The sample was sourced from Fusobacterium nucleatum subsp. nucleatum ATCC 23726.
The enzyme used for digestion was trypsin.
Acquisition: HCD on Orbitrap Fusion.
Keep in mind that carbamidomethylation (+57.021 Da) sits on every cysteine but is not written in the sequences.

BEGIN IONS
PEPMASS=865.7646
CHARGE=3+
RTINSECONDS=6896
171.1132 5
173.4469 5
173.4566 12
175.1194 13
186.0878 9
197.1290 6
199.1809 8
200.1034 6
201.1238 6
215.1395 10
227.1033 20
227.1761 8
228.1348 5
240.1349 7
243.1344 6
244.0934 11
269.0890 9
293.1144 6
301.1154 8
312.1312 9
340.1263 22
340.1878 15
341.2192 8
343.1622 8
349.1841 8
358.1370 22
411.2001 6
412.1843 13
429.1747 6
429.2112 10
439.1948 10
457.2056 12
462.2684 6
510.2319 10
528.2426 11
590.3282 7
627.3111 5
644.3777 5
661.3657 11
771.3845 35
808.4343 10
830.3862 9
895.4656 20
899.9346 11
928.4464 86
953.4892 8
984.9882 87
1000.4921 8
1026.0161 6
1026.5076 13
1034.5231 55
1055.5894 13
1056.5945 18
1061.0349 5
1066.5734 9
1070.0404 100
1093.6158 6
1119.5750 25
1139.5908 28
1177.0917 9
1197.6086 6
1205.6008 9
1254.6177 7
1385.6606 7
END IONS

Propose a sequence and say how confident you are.
GGAGDVAVLGAADRMDLMSFAQISSR
Probability correct: 99%
Also possible: -

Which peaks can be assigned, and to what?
[(1070.0404, "y20 2+"), (984.9882, "y18 2+"), (928.4464, "y17 2+"), (1034.5231, "y19 2+"), (771.3845, "y13 2+"), (1139.5908, "y10"), (1119.5750, "y21 2+"), (358.1370, "b5"), (340.1263, "b5-H2O"), (895.4656, "y8"), (175.1194, "y1"), (1026.5076, "y9"), (457.2056, "b6"), (899.9346, "y16 2+"), (528.2426, "b7"), (244.0934, "int(AGD)"), (661.3657, "y6"), (510.2319, "b7-H2O"), (439.1948, "b6-H2O"), (429.2112, "a6"), (808.4343, "y7"), (1177.0917, "y22 2+"), (1205.6008, "y23 2+"), (186.0878, "b3"), (349.1841, "y3"), (343.1622, "int(AGDV)"), (301.1154, "int(GAGD)"), (341.2192, "int(AVLG)"), (1385.6606, "y12"), (590.3282, "y5"), (1254.6177, "y11"), (201.1238, "int(IS)"), (1026.0161, "y19-NH3 2+"), (200.1034, "int(AQ)"), (462.2684, "y4"), (627.3111, "b8"), (171.1132, "int(VA)"), (1061.0349, "y20-H2O 2+")]

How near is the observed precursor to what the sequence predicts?
The deviation from the calculated m/z of 865.7600 is +5.3 ppm.

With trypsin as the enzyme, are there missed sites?
The missed-cleavage count is 1, with no cut after R14.

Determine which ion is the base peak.
The annotation at m/z 1070.0404 is y20 2+, which stands for the last 20 residues (AVLGAADRMDLMSFAQISSR), charge 2+.

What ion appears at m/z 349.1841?
Peak m/z 349.1841 -> y3: the last 3 residues (SSR), charge 1+.